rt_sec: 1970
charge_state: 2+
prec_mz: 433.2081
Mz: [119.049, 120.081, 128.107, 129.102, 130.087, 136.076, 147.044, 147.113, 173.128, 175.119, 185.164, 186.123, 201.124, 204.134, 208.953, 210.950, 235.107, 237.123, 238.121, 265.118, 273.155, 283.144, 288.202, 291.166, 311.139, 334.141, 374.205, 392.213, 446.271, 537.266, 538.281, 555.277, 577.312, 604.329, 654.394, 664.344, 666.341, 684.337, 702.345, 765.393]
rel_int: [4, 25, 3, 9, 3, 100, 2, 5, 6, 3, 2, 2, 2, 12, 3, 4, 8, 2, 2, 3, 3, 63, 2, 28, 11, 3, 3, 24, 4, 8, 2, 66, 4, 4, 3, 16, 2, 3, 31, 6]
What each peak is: 120.081 (imm(F)), 129.102 (y1-18), 130.087 (y1-17), 136.076 (imm(Y)), 147.113 (y1), 186.123 (y2-18), 204.134 (y2), 237.123 (internal YT-28), 265.118 (internal YT), 273.155 (y3-18), 283.144 (a2), 291.166 (y3), 311.139 (b2), 374.205 (y4-18), 392.213 (y4), 537.266 (y5-18), 555.277 (y5), 684.337 (y6-18), 702.345 (y6)
Peptide matches:
* YFYTSGK, probability 99%
Mods: none
Molecular formula: C42H56N8O12
Calculated mass: 864.4018 Da
Error: -0.1 ppm
Share of listed intensity explained: 82%
Bonds covered: 6 of 6
Source protein: C-C motif chemokine 5 (CCL5, P13501)
Residues: 50-56
Observed mass: 864.402 Da

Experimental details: The biological material was derived from Homo sapiens. Tandem mass spectra were obtained by HCD.